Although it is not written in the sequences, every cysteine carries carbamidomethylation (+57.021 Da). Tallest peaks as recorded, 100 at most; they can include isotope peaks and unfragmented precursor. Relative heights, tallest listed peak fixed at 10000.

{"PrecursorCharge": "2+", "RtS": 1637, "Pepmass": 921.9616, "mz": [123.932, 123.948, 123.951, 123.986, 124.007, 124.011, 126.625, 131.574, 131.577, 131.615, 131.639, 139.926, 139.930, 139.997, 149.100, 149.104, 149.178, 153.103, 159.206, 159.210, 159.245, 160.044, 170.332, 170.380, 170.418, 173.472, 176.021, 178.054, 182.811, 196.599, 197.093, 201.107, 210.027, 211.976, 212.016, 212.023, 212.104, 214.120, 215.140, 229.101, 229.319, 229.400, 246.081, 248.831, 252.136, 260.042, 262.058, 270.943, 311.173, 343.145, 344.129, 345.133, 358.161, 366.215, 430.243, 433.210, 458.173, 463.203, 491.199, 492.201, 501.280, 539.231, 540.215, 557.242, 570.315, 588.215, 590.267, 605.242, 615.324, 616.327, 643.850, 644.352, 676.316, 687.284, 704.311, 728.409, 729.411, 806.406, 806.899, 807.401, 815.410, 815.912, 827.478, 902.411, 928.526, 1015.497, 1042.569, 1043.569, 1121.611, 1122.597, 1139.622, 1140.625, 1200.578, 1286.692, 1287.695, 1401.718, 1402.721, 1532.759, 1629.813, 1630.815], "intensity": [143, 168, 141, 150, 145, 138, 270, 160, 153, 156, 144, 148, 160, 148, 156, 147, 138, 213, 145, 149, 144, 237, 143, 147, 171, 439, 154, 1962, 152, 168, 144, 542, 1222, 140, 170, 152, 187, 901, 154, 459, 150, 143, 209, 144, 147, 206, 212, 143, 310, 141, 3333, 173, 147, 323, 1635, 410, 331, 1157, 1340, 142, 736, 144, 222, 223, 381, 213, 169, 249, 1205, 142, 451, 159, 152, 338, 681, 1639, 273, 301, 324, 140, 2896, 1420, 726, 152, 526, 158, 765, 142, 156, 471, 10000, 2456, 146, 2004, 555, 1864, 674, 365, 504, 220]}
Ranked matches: {"VNPMDFPNTVINAPASR": "near certain, 99%"}
Theoretical neutral mass: 1841.9094 Da
Mass error: -0.4 ppm
Share of listed intensity explained: 76%
Organism: Kuenenia stuttgartiensis
Precursor neutral mass: 1841.909 Da
Peptide ends: one end was not made by the enzyme
Residues the ladder does not order: V1-N2, P14-R17
Fragment matches: 197.093 = b2-NH3 | 201.107 = int. PM-CO | 212.104 = int. NP | 214.120 = b2 | 229.101 = int. PM | 311.173 = b3 | 343.145 = int. NPM | 344.129 = int. PMD | 345.133 = int. PMD 13C | 430.243 = y4 | 458.173 = int. NPMD | 491.199 = int. PMDF | 492.201 = int. PMDF 13C | 501.280 = y5 | 539.231 = b5-H2O | 540.215 = b5-NH3 | 557.242 = b5 | 570.315 = y11++ | 615.324 = y6 | 616.327 = y6 13C | 643.850 = y12++ | 644.352 = y12++ 13C | 676.316 = a6 | 687.284 = b6-NH3 | 704.311 = b6 | 728.409 = y7 | 729.411 = y7 13C | 806.406 = y15-H2O++ | 806.899 = y15-NH3++ | 807.401 = y15-NH3++ 13C | 815.410 = y15++ | 815.912 = y15++ 13C | 827.478 = y8 | 928.526 = y9 | 1042.569 = y10 | 1043.569 = y10 13C | 1121.611 = y11-H2O | 1122.597 = y11-NH3 | 1139.622 = y11 | 1140.625 = y11 13C | 1286.692 = y12 | 1287.695 = y12 13C | 1401.718 = y13 | 1402.721 = y13 13C | 1532.759 = y14 | 1629.813 = y15 | 1630.815 = y15 13C

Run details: The sample was taken from Candidatus Kuenenia stuttgartensis. Recorded for this sample: run type: fraction series; strain: CSTR1; material: cell extract; extract: size exclusion fraction F17 (0.5 mL); fraction: F17. Proteins were subjected to digestion with trypsin. Run on Orbitrap Fusion, fragmented with HCD.